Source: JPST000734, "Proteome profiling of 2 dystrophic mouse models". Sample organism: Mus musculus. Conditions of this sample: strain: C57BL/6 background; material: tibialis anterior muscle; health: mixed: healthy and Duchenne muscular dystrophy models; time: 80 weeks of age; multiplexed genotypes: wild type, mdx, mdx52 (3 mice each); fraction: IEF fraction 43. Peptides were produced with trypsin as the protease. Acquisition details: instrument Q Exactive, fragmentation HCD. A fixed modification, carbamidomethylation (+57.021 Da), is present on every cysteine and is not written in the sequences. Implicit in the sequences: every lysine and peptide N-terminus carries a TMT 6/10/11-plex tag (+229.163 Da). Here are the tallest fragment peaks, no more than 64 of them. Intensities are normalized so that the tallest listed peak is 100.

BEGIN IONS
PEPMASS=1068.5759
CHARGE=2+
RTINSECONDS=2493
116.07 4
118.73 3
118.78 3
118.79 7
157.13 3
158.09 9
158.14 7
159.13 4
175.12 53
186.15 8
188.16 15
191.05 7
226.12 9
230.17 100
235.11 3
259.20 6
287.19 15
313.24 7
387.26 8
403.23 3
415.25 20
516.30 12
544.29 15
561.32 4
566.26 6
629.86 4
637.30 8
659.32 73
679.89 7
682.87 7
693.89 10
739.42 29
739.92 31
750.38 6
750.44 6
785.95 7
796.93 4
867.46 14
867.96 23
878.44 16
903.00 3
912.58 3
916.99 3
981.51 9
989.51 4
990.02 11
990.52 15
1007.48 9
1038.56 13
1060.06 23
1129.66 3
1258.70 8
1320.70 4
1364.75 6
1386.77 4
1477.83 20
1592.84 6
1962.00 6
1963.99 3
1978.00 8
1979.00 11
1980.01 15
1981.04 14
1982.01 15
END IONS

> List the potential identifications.
GQEDLKEQLAM[+31.9898]VER (90%)

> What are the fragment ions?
{"175.12": "y1", "403.23": "y3", "566.26": "y4", "637.30": "y5", "750.38": "y6", "878.44": "y7", "1007.48": "y8", "1364.75": "y9", "682.87": "y9++", "1477.83": "y10", "739.42": "y10++", "1592.84": "y11", "796.93": "y11++", "287.19": "b1", "415.25": "b2", "544.29": "b3", "659.32": "b4", "1129.66": "b6", "1258.70": "b7", "629.86": "b7++", "1386.77": "b8", "693.89": "b8++", "750.44": "b9++", "785.95": "b10++", "867.46": "b11++", "916.99": "b12++", "1962.00": "b13", "981.51": "b13++", "158.09": "y1-NH3", "259.20": "a1", "387.26": "a2", "516.30": "a3", "1060.06": "p-NH3++", "230.17": "intact tag", "739.92": "y10++ iso1", "867.96": "b11++ iso1"}

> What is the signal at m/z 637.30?
m/z 637.30 is due to y5, that is, the last 5 residues (AMVER), charge 1+.

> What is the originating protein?
Myosin-2 (Myh2, G3UW82), residues 1670 to 1683 (shared; other genes: 1).